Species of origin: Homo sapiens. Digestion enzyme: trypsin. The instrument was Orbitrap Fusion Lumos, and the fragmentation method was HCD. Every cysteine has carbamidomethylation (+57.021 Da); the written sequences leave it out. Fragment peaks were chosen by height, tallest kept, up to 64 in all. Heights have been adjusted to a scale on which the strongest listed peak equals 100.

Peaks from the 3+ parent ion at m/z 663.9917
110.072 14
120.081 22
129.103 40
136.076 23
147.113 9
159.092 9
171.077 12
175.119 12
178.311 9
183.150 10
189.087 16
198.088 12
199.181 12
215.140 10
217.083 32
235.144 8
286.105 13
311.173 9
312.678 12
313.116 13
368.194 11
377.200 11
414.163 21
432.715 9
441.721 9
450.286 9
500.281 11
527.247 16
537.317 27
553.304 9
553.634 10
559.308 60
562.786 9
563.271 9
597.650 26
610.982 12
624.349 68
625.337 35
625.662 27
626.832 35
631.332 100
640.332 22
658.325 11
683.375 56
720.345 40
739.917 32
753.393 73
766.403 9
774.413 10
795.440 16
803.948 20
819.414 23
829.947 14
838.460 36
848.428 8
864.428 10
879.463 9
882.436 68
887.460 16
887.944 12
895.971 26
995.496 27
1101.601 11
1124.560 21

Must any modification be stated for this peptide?
Yes, it has phosphorylation on S3.

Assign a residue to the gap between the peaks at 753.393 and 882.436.
The gap amounts to 129.043; the matching residue is glutamate (E) at residue mass 129.043.

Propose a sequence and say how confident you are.
- TDS(ph)QILKELEESSFRK, probability 99%

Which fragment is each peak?
- y1, 147.113
- y3, 450.286
- y4, 537.317
- y5, 624.349
- y5++, 312.678
- y6, 753.393
- y6++, 377.200
- y7, 882.436
- y7++, 441.721
- y9, 1124.560
- y9++, 562.786
- y10++, 626.832
- y11++, 683.375
- y12++, 739.917
- y13++, 803.948
- b2, 217.083
- y1-H2O, 129.103
- y6-H2O++, 368.194
- y7-H2O, 864.428
- y7-H2O++, 432.715
- y13-NH3++, 795.440
- y14-H3PO4++, 838.460
- y15-H3PO4++, 895.971
- b3-H3PO4, 286.105
- b4-H3PO4, 414.163
- b5-H3PO4, 527.247
- b6-H3PO4, 640.332
- a2, 189.087
- precursor-H3PO4+++, 631.332
- imm(F), 120.081

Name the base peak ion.
That's precursor-H3PO4+++ at m/z 631.332, in other words the whole peptide after loss of phosphoric acid.

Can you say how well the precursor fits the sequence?
Calculated m/z: 663.9891; error: +3.8 ppm.

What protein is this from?
Insulin receptor (INSR, P06213), residues 715 to 730.